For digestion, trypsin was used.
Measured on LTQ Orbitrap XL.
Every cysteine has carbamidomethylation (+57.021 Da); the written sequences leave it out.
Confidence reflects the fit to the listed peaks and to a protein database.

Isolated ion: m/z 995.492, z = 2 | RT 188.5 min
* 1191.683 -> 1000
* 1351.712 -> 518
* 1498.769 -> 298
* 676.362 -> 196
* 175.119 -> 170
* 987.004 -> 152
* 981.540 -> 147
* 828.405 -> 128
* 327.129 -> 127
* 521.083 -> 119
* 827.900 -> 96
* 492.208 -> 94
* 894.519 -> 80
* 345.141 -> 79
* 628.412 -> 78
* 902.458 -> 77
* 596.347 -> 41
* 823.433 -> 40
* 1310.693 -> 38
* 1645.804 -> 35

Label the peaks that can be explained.
- 175.119: y1
- 628.412: y6
- 894.519: y8
- 981.540: y9
- 1191.683: y11
- 596.347: y11++
- 1351.712: y12
- 676.362: y12++
- 1498.769: y13
- 823.433: y14++
- 902.458: y16++
- 345.141: b4
- 492.208: b5
- 327.129: b4-H2O

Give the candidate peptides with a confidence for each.
1. ADSAFFCPLSHEGILAVR	near certain, 99%

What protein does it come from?
Uncharacterized protein (PP_1423, Q88MZ5), residues 2 to 19.

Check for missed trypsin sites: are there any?
No, none.

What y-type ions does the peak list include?
y1, y6, y8, y9, y11, y12, y13, y14 and y16.

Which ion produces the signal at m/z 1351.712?
m/z: 1351.712 | Ion: y12 | Description: the last 12 residues (CPLSHEGILAVR), charge 1+